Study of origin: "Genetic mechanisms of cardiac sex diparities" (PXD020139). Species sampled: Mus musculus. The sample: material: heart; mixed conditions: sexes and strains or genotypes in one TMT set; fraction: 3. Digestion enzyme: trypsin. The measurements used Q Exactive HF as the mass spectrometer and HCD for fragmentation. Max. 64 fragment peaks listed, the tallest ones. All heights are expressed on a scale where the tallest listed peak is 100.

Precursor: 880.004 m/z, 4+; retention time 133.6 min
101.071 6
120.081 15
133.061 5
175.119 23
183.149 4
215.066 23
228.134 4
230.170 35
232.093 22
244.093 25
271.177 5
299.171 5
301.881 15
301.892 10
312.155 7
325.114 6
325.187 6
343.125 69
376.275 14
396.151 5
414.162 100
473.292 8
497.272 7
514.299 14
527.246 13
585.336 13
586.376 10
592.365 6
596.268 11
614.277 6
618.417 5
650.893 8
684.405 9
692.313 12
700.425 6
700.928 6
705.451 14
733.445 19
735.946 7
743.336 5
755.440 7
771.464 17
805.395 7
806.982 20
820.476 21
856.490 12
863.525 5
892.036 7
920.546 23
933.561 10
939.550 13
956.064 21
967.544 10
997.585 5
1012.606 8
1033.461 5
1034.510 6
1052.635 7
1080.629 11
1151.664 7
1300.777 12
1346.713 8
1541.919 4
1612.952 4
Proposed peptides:
1) [Acetyl]-GDQALSFLK[TMT6plex]DFLAGGIAAAVSK[TMT6plex]TAVAPIER (0.99)
Formula: C154[13C]8H264N38[15N]2O46
Monoisotopic mass: 3515.9757 Da
Explained intensity: 76%
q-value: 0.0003
Organism: Mus musculus
Observed mass: 3515.987 Da
Peak identities:
imm Q 101.07
imm F 120.08
y1 175.12
b2 215.07
GGI internal 228.13
tag ion 230.17
DQ internal 244.09
LAGG internal 299.17
b3-18 325.11
b3 343.13
b4-18 396.15
b4 414.16
K[TMT6plex]D internal 473.29
y4-17 497.27
y4 514.30
b5 527.25
y5 585.34
LK[TMT6plex]D internal 586.38
b6-18 596.27
b6 614.28
FLK[TMT6plex] internal 618.42
y10^2+ 650.89
y6 684.41
y11^2+ 700.43
y11^2+ M+1 700.93
SFLK[TMT6plex] internal 705.45
FLK[TMT6plex]D internal 733.45
y12^2+ 735.95
b7-18 743.34
y7 755.44
y13^2+ 771.46
y14^2+ 806.98
y8 856.49
y15^2+ 863.53
y16^2+ 892.04
y17^2+ 920.55
y18^2+ 956.06
y25^3+ 997.59
y19^2+ 1012.61
y10 1300.78
b10 1346.71
y13 1541.92
y14 1612.95